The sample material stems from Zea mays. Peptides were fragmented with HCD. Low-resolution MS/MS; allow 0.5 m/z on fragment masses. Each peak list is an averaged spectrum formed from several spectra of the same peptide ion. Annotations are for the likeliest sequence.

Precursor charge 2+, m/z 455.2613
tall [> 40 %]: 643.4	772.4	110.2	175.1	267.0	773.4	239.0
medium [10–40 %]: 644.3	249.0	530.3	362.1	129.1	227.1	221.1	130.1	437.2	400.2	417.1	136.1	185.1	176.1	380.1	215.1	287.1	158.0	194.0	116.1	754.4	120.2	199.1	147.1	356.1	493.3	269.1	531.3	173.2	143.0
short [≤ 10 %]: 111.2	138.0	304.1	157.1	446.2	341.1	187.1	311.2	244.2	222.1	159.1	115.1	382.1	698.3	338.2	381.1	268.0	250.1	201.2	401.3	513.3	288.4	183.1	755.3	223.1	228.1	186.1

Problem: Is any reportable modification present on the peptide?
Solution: No, nothing to report.

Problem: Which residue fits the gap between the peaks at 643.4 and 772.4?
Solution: Difference 129.0, in line with glutamate (E) (residue mass 129.0).

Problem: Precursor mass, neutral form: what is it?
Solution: Multiplying (m/z − 1.00728) by 2 gives a neutral mass of 908.508 Da.

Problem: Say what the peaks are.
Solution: 175.1 -> y1, 304.1 -> y2, 417.1 -> y3, 530.3 -> y4, 643.4 -> y5, 772.4 -> y6, 267.0 -> b2, 380.1 -> b3, 493.3 -> b4, 157.1 -> y1-H2O, 158.0 -> y1-NH3, 287.1 -> y2-NH3, 400.2 -> y3-NH3, 513.3 -> y4-NH3, 754.4 -> y6-H2O, 249.0 -> b2-H2O, 362.1 -> b3-H2O, 239.0 -> a2, 446.2 -> p-H2O++, 531.3 -> y4 M+1, 644.3 -> y5 M+1, 773.4 -> y6 M+1

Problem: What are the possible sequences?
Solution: HELLLER
Confidence: 99%
Other possibilities: none in contention

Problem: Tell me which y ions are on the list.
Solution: y1, y2, y3, y4, y5 and y6.

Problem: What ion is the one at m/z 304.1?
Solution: m/z 304.1 represents y2, namely the last 2 residues (ER), charge 1+.